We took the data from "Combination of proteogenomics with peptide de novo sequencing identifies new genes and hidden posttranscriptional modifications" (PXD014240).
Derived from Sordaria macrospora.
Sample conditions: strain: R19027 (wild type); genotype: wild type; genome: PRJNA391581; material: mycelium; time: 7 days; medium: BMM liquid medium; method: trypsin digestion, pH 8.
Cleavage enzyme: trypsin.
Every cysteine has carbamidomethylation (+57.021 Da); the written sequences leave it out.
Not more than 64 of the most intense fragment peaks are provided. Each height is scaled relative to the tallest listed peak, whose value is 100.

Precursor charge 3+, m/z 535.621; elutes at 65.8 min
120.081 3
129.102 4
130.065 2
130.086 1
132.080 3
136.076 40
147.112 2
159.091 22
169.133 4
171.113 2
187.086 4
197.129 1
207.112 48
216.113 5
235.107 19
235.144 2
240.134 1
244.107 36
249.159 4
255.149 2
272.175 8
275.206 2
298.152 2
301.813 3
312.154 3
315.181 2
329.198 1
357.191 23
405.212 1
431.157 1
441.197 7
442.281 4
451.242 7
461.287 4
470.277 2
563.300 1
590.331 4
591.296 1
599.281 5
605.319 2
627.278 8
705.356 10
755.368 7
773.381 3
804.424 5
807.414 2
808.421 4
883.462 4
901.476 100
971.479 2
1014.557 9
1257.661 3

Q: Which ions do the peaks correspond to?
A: 901.476 [y7+], 207.112 [a2+], 136.076 [Y immonium], 244.107 [int GW], 357.191 [int IGW], 159.091 [W immonium], 235.107 [b2+], 705.356 [y5+], 1014.557 [y8+], 627.278 [int PVDEW], 755.368 [int PVDEWK], 451.242 [y7++], 441.197 [int PVDE], 804.424 [y6+], 216.113 [int GW-CO], 461.287 [y3+], 129.102 [y1-H2O+], 169.133 [int PV-CO], 590.331 [y4+], 883.462 [y7-H2O+], 312.154 [int PVD], 1257.661 [y10+], 275.206 [y2+], 315.181 [int WK], 147.112 [y1+], 470.277 [int IGWI], 171.113 [int IG], 431.157 [int DEW], 197.129 [int PV], 591.296 [b5+], 563.300 [a5+], 130.086 [y1-NH3+], 405.212 [b4+]

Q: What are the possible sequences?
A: AYIGWIPVDEWKK (confidence 99%)

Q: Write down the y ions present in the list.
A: y1, y2, y3, y4, y5, y6, y7, y8 and y10.

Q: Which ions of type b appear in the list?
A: b2, b4 and b5.

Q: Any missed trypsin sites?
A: 1: after K12.

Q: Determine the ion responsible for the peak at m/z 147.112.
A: For m/z 147.112, the assignment is y1+: the last residue (K), charge 1+.